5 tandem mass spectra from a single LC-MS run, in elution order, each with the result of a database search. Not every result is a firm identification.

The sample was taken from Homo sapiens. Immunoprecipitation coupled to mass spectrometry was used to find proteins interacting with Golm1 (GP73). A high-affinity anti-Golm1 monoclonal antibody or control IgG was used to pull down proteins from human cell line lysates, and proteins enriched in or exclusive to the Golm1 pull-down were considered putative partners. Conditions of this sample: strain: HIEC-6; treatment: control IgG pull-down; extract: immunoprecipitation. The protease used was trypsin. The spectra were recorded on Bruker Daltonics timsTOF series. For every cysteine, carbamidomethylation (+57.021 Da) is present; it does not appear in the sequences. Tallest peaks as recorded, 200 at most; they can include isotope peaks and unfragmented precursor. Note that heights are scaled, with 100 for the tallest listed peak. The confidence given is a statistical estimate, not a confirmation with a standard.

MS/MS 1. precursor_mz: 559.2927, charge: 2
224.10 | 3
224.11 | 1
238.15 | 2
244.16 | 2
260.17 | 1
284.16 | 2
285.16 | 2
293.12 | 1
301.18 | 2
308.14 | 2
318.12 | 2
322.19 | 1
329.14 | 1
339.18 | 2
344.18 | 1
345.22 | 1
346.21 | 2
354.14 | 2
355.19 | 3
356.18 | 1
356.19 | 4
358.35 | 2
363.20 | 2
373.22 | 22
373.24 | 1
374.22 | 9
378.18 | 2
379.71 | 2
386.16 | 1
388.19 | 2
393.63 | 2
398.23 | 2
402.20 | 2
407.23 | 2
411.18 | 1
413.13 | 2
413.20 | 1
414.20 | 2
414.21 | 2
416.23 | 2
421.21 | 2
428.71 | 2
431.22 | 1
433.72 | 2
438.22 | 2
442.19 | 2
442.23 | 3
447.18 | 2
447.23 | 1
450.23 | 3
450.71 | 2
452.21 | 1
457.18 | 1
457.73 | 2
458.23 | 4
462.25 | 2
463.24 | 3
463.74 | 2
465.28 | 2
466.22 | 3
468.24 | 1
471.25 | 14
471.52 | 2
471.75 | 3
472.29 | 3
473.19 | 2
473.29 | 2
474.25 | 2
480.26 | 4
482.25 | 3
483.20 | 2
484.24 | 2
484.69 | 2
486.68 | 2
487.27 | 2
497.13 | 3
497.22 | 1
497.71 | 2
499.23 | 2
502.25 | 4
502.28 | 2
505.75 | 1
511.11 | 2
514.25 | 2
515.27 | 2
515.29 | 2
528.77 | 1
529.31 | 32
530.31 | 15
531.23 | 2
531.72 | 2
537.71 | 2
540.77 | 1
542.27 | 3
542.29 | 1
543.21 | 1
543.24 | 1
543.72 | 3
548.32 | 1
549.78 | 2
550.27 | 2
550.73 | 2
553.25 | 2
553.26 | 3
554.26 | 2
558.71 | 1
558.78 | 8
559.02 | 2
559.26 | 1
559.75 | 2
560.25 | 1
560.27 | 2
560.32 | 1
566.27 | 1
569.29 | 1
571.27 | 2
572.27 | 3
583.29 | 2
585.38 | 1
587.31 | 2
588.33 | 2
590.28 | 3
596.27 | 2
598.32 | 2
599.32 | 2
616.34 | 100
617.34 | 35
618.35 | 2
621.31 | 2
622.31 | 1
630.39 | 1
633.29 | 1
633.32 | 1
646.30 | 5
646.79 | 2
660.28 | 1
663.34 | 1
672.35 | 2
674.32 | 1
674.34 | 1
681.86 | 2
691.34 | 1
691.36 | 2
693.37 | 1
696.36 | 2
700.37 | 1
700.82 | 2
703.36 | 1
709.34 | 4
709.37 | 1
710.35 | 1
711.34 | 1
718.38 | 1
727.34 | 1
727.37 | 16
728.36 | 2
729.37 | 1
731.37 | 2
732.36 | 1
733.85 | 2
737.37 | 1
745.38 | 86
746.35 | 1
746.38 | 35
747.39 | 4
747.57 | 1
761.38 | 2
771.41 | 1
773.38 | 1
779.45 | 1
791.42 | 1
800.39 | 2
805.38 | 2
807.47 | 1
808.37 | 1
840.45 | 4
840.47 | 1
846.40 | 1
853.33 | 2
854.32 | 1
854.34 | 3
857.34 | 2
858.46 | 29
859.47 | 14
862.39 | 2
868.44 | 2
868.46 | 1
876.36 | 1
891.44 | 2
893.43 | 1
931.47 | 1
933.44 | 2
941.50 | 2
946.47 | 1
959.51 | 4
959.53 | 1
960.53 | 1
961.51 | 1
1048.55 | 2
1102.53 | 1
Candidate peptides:
#1 ASTLESGVPSR[Methyl], probability 85%
Fragment ions: int. VPS at 284.16 | int. TLE at 344.18 | b4-18 at 355.19 | y3-17 at 356.19 | y3 at 373.22 | y3 isotope at 374.22 | y9-18^2 at 471.25 | y9-17^2 at 471.75 | y4 at 472.29 | y4 isotope at 473.29 | a5 at 474.25 | y9^2 at 480.26 | b5-18 at 484.24 | b5 at 502.25 | y5 at 529.31 | y5 isotope at 530.31 | b6-18 at 571.27 | y6-17 at 599.32 | y6 at 616.34 | y6 isotope at 617.34 | y6 2nd isotope at 618.35 | b7 at 646.30 | y7-17 at 728.36 | b8 at 745.38 | b8 isotope at 746.38 | b8 2nd isotope at 747.39 | y8-18 at 840.45 | y8 at 858.46 | y8 isotope at 859.47 | y9-18 at 941.50 | y9 at 959.51

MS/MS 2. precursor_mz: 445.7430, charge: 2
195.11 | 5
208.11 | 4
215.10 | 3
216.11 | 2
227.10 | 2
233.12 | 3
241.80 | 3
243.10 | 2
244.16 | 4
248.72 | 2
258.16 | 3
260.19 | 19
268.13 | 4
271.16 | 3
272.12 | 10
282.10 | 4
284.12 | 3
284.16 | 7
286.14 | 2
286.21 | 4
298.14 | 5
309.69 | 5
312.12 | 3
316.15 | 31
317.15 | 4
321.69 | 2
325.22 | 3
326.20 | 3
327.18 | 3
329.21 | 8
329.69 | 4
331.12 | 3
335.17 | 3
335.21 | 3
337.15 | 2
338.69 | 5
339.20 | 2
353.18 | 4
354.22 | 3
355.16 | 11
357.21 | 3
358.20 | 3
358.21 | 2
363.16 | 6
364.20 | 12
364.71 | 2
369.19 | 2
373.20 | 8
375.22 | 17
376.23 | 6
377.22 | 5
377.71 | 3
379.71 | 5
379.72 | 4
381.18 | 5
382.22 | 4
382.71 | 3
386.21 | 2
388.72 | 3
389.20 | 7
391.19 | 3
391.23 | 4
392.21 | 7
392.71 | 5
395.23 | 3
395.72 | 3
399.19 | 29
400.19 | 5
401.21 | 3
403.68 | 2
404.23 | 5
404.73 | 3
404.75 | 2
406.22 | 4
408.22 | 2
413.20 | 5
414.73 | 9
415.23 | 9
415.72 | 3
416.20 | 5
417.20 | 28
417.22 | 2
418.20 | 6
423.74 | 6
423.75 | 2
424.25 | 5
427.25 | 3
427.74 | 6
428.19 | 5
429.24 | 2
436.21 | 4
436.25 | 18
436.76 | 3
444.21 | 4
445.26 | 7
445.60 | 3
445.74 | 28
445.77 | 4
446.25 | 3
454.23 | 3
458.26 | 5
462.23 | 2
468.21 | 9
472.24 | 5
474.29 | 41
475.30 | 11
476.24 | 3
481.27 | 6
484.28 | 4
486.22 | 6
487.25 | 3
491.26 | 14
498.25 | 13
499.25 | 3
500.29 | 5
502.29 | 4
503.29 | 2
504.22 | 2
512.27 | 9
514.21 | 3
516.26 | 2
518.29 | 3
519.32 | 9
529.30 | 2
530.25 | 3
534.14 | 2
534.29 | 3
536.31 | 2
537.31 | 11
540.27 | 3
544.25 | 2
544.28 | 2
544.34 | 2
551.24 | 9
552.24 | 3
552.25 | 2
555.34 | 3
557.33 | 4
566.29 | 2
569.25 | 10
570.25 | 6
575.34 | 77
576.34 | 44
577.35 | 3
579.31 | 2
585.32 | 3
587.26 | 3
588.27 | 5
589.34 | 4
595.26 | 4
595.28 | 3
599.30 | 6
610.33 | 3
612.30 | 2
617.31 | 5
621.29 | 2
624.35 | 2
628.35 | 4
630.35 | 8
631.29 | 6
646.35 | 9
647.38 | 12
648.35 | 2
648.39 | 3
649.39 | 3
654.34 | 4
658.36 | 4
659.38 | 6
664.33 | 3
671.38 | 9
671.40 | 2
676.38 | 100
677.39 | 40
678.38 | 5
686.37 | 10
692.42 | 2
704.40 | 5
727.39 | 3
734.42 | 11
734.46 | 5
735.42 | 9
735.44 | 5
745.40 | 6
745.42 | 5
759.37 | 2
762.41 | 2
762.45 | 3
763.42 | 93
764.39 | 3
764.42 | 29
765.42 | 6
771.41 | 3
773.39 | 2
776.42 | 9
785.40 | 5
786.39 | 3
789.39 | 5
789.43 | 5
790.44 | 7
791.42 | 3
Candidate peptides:
#1 [Delta:H(2)C(2)]-TSTTVDLK, probability 90%
Fragment ions: b2 at 215.10 | y2 at 260.19 | b3-18 at 298.14 | b3 at 316.15 | b3 isotope at 317.15 | y6-18^2 at 329.69 | y6^2 at 338.69 | y3-18 at 357.21 | y3-17 at 358.20 | y7-18^2 at 373.20 | y3 at 375.22 | y3 isotope at 376.23 | a4 at 389.20 | b4-18 at 399.19 | b4-18 isotope at 400.19 | b4 at 417.20 | b4 isotope at 418.20 | parent^2 at 445.74 | y4 at 474.29 | y4 isotope at 475.30 | b5-18 at 498.25 | b5 at 516.26 | y5-18 at 557.33 | y5 at 575.34 | y5 isotope at 576.34 | y5 2nd isotope at 577.35 | b6 at 631.29 | y6-18 at 658.36 | y6 at 676.38 | y6 isotope at 677.39 | y7-18 at 745.40 | y7 at 763.42 | y7 isotope at 764.42 | y7 2nd isotope at 765.42

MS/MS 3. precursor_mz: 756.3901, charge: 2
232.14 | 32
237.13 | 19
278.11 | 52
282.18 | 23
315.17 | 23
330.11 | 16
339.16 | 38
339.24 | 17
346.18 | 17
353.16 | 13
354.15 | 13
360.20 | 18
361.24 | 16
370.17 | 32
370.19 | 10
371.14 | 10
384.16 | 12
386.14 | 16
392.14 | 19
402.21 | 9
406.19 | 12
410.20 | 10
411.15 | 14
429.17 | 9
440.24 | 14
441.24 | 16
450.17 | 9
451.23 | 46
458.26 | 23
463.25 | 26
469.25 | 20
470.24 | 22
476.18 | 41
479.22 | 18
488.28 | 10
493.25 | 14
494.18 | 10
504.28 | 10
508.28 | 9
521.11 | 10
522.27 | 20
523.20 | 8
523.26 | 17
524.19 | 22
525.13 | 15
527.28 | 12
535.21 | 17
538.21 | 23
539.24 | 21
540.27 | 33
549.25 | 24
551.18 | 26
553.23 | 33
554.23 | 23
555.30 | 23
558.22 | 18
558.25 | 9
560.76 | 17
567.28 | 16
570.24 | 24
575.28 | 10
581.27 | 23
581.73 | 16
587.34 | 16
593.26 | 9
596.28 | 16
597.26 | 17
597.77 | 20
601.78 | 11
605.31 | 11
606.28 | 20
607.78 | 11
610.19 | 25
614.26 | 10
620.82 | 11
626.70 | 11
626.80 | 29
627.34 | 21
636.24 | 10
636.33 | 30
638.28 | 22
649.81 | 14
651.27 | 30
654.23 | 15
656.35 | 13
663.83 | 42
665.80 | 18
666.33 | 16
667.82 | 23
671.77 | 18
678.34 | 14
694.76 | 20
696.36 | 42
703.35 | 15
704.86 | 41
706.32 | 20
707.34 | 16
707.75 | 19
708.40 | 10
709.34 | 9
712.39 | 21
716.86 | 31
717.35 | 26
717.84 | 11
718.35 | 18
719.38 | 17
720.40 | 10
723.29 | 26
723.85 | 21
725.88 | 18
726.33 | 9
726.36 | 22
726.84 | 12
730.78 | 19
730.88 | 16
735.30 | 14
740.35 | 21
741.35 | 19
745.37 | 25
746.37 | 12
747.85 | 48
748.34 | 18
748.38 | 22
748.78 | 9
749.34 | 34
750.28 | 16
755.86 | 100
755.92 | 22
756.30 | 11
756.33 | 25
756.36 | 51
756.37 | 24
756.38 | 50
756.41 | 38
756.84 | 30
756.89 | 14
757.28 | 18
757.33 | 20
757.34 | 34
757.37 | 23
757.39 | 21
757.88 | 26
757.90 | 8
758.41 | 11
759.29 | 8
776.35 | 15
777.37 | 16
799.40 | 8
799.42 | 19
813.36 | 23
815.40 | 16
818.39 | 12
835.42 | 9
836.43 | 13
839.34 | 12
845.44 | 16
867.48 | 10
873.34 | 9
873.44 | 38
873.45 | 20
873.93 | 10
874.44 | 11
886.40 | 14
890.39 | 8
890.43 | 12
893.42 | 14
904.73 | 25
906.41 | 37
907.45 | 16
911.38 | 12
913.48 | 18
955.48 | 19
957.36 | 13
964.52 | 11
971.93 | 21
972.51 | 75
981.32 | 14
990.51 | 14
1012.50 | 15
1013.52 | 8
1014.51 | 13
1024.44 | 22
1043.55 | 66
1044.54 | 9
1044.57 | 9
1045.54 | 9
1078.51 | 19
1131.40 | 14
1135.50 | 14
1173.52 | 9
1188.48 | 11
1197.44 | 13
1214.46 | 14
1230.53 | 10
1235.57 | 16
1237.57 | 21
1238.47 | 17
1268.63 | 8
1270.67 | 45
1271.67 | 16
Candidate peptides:
#1 [Acetyl]-AQQVAVQEQEIAR, probability 85%
Source protein: Flotillin-1 (FLOT1, O75955)
Protein's organism: Homo sapiens
Fragment ions: b3 at 370.17 | a4 at 441.24 | b4-18 at 451.23 | b4 at 469.25 | y4 at 488.28 | y9^2 at 522.27 | b5-17 at 523.26 | b5 at 540.27 | y6 at 745.37 | parent^2 at 756.38 | parent^2 isotope at 756.89 | y7 at 873.44 | y7 isotope at 874.44 | y8-17 at 955.48 | y8 at 972.51 | y9 at 1043.55 | y9 isotope at 1044.54 | y11 at 1270.67 | y11 isotope at 1271.67

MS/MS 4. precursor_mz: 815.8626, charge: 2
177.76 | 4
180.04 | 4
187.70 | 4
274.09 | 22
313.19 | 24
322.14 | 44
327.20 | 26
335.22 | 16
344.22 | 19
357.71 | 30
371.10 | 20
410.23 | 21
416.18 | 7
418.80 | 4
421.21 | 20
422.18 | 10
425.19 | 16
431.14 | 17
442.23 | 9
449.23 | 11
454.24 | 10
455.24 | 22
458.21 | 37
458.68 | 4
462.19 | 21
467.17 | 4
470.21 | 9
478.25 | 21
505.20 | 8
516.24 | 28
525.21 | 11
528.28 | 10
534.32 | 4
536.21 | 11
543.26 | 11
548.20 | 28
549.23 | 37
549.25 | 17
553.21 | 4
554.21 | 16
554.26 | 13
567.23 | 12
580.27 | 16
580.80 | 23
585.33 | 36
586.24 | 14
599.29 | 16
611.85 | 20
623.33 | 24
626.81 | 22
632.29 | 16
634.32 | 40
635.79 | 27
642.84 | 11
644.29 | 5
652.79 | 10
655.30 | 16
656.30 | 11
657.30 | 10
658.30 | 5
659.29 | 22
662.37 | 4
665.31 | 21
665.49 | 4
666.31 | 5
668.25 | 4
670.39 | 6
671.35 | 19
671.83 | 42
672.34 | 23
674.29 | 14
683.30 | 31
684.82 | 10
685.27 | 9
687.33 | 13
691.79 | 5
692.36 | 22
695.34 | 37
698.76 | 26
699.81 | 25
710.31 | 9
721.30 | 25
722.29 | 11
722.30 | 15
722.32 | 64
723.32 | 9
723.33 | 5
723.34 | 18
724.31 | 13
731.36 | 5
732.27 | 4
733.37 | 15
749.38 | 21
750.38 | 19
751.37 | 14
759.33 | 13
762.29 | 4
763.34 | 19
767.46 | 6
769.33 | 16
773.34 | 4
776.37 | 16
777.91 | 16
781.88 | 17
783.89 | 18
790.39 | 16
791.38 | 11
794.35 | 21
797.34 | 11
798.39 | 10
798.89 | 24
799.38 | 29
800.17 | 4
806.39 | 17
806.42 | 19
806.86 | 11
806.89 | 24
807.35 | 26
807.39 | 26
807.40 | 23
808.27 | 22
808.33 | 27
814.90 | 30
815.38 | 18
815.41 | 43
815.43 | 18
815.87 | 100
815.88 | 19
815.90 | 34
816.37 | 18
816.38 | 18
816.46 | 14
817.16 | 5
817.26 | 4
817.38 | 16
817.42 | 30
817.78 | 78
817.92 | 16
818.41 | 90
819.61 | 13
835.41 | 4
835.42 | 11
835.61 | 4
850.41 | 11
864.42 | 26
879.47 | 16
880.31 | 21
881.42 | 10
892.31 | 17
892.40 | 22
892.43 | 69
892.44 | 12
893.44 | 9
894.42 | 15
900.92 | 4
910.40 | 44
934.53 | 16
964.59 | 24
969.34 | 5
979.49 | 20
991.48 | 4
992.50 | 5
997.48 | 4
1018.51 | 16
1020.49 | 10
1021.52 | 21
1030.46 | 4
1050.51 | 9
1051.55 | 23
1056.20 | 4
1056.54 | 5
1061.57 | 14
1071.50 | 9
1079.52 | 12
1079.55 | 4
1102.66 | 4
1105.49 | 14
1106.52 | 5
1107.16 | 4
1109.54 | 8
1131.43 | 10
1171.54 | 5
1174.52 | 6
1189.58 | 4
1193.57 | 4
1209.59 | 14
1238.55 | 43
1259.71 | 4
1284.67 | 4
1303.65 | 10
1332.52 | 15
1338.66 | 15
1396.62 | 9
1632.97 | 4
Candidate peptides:
#1 SFSACSVGLGK[Formyl]SSCR, probability 35%
Fragment ions: b3 at 322.14 | y3 at 422.18 | b5 at 553.21 | y12^2 at 655.30 | y5 at 665.31 | y5 isotope at 666.31 | b7-18 at 721.30 | b7-18 isotope at 722.30 | y6 at 722.32 | y6 isotope at 723.33 | y14-18^2 at 763.34 | parent-18^2 at 806.86 | parent-17^2 at 807.35 | parent^2 at 815.87 | parent^2 isotope at 816.37 | y7 at 835.41 | y8 at 892.43 | y8 isotope at 893.44 | y9 at 991.48 | b11-17 at 1105.49 | y11 at 1238.55 | y13 at 1396.62

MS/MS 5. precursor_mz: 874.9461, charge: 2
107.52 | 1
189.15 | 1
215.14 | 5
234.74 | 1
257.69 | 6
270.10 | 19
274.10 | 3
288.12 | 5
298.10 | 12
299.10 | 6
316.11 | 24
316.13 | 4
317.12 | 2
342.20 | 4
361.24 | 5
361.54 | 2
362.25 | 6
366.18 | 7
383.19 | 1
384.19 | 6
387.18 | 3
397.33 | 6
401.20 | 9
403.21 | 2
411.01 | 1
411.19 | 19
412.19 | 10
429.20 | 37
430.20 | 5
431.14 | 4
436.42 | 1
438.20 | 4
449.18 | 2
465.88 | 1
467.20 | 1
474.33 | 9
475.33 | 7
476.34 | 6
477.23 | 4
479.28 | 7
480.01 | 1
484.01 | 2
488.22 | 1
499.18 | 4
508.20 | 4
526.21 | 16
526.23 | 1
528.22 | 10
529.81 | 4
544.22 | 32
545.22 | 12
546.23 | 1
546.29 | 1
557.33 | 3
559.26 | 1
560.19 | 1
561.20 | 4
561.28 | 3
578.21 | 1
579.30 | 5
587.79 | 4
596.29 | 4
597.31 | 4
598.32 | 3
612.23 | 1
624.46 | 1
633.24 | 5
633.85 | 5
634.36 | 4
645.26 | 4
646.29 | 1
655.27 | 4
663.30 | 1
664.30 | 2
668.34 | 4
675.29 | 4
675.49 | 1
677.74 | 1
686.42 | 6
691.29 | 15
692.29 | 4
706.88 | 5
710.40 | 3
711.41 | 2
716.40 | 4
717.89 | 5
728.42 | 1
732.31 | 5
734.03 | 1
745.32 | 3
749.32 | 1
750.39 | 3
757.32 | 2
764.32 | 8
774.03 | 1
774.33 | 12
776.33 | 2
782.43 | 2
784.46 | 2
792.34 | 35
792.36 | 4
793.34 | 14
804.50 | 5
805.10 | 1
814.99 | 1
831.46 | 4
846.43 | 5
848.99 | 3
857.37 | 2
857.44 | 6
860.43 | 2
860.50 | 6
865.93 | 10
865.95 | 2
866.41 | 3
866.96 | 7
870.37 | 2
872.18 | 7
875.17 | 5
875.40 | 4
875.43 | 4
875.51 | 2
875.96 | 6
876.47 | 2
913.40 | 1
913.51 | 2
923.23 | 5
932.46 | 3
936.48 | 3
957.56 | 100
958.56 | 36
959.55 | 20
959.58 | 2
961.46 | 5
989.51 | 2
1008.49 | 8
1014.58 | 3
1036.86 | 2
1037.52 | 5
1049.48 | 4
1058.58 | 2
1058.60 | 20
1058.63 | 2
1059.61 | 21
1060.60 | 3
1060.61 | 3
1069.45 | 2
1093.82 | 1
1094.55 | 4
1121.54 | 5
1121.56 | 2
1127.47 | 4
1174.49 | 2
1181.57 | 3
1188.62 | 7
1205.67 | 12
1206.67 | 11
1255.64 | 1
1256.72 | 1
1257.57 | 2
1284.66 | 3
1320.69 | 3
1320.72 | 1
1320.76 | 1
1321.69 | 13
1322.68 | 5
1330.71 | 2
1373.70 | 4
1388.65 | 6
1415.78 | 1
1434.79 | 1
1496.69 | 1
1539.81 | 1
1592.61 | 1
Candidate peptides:
#1 [Acetyl]-DGTIDFTPGSELLITK, probability 90%
Source protein: Unconventional myosin-Ic (MYO1C, O00159)
Protein's organism: Homo sapiens
Fragment ions: int. TI at 215.14 | int. GSE at 274.10 | a3 at 288.12 | b3-18 at 298.10 | b3 at 316.11 | y3 at 361.24 | int. GTID at 387.18 | a4 at 401.20 | b4-18 at 411.19 | b4-18 isotope at 412.19 | b4 at 429.20 | b4 isotope at 430.20 | y4 at 474.33 | int. TIDF at 477.23 | y9^2 at 479.28 | b5-18 at 526.21 | b5 at 544.22 | b5 isotope at 545.22 | b5 2nd isotope at 546.23 | a6 at 663.30 | b6 at 691.29 | b6 isotope at 692.29 | b7-18 at 774.33 | b7 at 792.34 | b7 isotope at 793.34 | y8 at 860.50 | parent-18^2 at 865.93 | y9 at 957.56 | y9 isotope at 958.56 | y10 at 1058.60 | y10 isotope at 1059.61 | y10 2nd isotope at 1060.61 | y11 at 1205.67 | y11 isotope at 1206.67 | b12-18 at 1257.57 | y12 at 1320.69 | b13 at 1388.65 | y13-18 at 1415.78